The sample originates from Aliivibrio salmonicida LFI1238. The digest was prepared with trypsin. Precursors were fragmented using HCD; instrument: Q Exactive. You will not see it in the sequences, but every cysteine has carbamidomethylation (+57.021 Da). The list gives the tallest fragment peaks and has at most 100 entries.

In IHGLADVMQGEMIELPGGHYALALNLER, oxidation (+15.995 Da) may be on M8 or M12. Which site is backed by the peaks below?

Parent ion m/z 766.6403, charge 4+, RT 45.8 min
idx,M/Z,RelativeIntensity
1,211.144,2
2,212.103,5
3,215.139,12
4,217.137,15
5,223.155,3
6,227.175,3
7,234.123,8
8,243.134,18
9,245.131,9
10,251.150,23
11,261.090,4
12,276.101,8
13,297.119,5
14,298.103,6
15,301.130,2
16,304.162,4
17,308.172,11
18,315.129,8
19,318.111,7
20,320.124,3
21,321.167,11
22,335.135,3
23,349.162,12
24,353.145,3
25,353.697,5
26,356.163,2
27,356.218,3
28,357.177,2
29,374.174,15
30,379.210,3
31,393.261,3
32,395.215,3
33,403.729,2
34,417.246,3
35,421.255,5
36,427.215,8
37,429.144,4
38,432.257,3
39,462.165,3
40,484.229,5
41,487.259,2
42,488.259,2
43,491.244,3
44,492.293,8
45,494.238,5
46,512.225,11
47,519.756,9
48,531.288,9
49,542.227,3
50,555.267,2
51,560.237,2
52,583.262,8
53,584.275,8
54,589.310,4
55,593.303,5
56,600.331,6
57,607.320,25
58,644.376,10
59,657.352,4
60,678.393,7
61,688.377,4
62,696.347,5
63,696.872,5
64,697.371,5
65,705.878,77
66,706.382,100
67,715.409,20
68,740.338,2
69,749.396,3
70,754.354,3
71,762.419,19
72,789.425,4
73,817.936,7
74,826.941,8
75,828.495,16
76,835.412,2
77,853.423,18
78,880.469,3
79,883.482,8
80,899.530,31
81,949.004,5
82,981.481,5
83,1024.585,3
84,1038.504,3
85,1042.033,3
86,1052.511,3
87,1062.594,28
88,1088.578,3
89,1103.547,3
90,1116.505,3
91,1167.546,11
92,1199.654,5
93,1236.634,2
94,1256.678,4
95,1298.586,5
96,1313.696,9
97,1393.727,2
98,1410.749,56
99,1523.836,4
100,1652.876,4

Modification at M8 explains b10^2+ at 519.756, b8 at 853.423 and b11 at 1167.546; modification at M12 does not. Site: M8. Peptide: IHGLADVM(ox)QGEMIELPGGHYALALNLER.

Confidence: 99%
Fragment matches:
211.144	internal LP
212.103	internal PGG
215.139	internal IE-CO
217.137	internal MI-CO
223.155	a2
243.134	internal IE
245.131	internal MI
251.150	b2
261.090	internal EM
276.101	internal M(ox)Q
297.119	internal QGE-H2O
301.130	internal HY
304.162	y2
308.172	b3
315.129	internal QGE
318.111	internal GEM
349.162	internal PGGH
353.697	b7^2+
356.163	internal EMI-H2O
356.218	internal IEL
357.177	internal NLE
374.174	internal EMI
379.210	internal HGLA
393.261	a4
417.246	y3
421.255	b4
427.215	b8^2+
462.165	internal M(ox)QGE
487.259	internal MIEL
491.244	b9^2+
492.293	b5
512.225	internal PGGHY
519.756	b10^2+
531.288	y4
583.262	internal PGGHYA
584.275	b11^2+
589.310	b6-H2O
600.331	y10^2+
607.320	b6
644.376	y5
657.352	y12^2+
678.393	a7
688.377	b7-H2O
696.872	y13-H2O^2+
697.371	y13-NH3^2+
705.878	y13^2+
706.382	b7
715.409	y6
762.419	y14^2+
789.425	b8-CH4SO
817.936	y15-H2O^2+
826.941	y15^2+
828.495	y7
835.412	b8-H2O
853.423	b8
883.482	y16^2+
899.530	y8
949.004	y17^2+
981.481	b9
1038.504	b10
1042.033	y19^2+
1062.594	y9
1103.547	b11-CH4SO
1167.546	b11
1199.654	y10
1256.678	y11
1298.586	b12
1313.696	y12
1393.727	y13-NH3
1410.749	y13
1523.836	y14
1652.876	y15